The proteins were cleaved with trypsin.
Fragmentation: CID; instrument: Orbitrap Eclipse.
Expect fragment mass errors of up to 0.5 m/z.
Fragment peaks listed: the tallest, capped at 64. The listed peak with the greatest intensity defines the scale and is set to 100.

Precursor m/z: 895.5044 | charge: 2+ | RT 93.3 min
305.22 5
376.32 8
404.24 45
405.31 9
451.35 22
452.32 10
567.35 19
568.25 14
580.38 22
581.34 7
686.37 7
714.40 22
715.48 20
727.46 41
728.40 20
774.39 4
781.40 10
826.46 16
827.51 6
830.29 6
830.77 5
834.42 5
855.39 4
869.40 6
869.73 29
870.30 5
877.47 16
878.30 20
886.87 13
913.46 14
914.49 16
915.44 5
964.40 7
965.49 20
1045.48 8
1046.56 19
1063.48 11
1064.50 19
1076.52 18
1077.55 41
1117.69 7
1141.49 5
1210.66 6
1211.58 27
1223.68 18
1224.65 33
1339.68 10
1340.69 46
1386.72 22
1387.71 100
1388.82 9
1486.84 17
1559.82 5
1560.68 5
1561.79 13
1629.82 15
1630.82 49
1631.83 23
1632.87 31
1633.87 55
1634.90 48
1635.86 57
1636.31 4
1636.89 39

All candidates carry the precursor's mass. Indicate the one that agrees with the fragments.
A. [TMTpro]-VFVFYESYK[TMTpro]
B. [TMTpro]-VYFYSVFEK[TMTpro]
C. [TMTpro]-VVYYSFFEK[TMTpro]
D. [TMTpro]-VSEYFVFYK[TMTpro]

It is B, [TMTpro]-VYFYSVFEK[TMTpro].

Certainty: high
Peaks accounted for: 376.32: a1 | 404.24: b1 | 405.31: b1 M+1 | 451.35: y1 | 567.35: b2 | 580.38: y2 | 581.34: y2 M+1 | 686.37: a3 | 714.40: b3 | 727.46: y3 | 728.40: y3 M+1 | 826.46: y4 | 827.51: y4 M+1 | 877.47: b4 | 913.46: y5 | 964.40: b5 | 1045.48: b6-18 | 1063.48: b6 | 1076.52: y6 | 1210.66: b7 | 1223.68: y7 | 1339.68: b8 | 1386.72: y8